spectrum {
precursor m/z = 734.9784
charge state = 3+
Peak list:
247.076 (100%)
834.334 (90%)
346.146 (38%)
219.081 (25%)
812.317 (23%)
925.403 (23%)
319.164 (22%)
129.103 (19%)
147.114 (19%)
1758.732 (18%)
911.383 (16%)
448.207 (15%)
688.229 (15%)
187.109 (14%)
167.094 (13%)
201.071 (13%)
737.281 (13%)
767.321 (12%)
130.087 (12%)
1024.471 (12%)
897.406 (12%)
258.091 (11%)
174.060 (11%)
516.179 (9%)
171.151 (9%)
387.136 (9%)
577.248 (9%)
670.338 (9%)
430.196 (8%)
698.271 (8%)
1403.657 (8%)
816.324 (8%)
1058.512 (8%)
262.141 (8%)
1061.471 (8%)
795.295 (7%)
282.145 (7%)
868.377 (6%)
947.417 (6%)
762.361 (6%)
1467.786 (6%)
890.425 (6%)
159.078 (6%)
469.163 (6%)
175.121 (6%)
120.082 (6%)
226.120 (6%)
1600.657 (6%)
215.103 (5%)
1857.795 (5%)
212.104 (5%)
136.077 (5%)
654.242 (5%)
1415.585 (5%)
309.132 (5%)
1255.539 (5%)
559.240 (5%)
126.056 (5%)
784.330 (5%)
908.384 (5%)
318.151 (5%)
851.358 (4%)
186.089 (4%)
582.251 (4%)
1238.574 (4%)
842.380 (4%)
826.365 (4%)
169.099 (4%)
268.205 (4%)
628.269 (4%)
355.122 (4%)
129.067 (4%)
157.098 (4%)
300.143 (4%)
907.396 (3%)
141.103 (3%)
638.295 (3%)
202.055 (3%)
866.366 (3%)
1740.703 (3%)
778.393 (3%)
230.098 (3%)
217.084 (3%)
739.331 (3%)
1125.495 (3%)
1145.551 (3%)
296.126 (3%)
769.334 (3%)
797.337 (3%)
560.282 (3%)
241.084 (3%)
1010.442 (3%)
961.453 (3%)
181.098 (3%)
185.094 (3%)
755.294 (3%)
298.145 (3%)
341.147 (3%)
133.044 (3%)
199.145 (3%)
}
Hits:
1) MDVVGTGQC[+57.0215]H[+57.0215]NIPC[+57.0215]EEGDK (good)
Theoretical neutral mass: 2201.9140 Da | Mass error: -0.3 ppm | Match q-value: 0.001 | Protein: Gamma-interferon-inducible protein 16 (IFI16, Q16666) | Taxon: Homo sapiens | Neutral mass: 2201.913 Da | Residues whose order the peaks leave open: M1-D2, G7-Q8
Peak identities: b2 247.08, y7 834.33, b3 346.15, a2 219.08, y3 319.16, y1-H2O 129.10, y1 147.11, y15 1758.73, y4 448.21, int PC[+57.0215]EEGD 688.23, int DV-CO 187.11, y6 737.28, y1-NH3 130.09, int PC[+57.0215] 258.09, int PC[+57.0215]EE 516.18, int VV-CO 171.15, int PC[+57.0215]E 387.14, y5 577.25, y4-H2O 430.20, y7-H2O 816.32, y2 262.14, y9 1061.47, y8 947.42, int GT 159.08, int C[+57.0215]H[+57.0215]N 469.16, y13 1600.66, int DV 215.10, y16 1857.80, y11 1415.59, int H[+57.0215]N 309.13, y10 1255.54, y5-H2O 559.24, a3 318.15, y14 2+ 851.36, int GQ 186.09, int C[+57.0215]H[+57.0215]NI 582.25, y10 2+ 628.27, int C[+57.0215]H[+57.0215] 355.12, int VG 157.10, y15-H2O 1740.70, int PC[+57.0215]-CO 230.10, imm. C(cam) 133.04, int VV 199.15

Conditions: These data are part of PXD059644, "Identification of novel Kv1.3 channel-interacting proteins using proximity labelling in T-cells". The sample is from Homo sapiens. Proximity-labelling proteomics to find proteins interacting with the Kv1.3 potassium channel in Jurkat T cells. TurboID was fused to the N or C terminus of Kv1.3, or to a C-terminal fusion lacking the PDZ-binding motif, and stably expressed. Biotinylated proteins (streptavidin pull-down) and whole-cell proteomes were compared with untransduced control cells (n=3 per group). Digestion of the proteins employed trypsin. Source instrument: Q Exactive. Note that fragments of known charge are reported as if singly charged.